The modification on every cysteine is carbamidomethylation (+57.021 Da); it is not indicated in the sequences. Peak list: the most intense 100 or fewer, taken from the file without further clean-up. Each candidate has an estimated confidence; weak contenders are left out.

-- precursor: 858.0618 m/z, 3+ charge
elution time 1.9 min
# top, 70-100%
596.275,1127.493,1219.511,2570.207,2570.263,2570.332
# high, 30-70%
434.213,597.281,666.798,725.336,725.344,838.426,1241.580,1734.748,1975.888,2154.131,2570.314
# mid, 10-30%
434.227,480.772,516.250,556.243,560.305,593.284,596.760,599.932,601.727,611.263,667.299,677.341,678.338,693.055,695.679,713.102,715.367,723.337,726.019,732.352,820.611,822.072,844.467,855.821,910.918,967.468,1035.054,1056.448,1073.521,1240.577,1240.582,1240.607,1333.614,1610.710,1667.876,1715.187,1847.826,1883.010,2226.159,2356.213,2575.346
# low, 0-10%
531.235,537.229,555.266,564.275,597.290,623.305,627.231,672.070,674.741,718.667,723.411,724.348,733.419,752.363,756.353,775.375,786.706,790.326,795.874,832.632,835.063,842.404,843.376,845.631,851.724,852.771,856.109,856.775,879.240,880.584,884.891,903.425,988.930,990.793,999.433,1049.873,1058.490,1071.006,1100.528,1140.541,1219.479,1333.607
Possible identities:
1) TGYHTEYFGYILCELQYMQR, probability 0.99
PTMs: only the fixed ones
Formula: C117H166N28O34S2
Calculated monoisotopic mass: 2571.1563 Da
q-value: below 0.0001
Order not fixed by the main ion series: T1-F8, M18-R20
Peak annotations: y3+ (434.21), internal ILCE (516.25), y4+ (597.29), b11++ (666.80), b11++ iso1 (667.30), y10++ (677.34), b12++ (723.34), y5+ (725.34), y6+ (838.43), y7+ (967.47), b8+ (999.43), b9+ (1056.45), y8+ (1127.49), b10+ (1219.51), y9+ (1240.58), y9+ iso1 (1241.58), b14+ (1734.75), b15+ (1847.83), b16+ (1975.89)

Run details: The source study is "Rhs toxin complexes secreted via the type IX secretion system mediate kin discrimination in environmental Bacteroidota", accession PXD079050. The biological material was derived from Chryseobacterium nematophagum. Sample details: material: culture supernatant (secreted proteins); time: overnight culture; extract: TCA precipitation. Enzymatic digestion was performed using trypsin. The data come from timsTOF HT.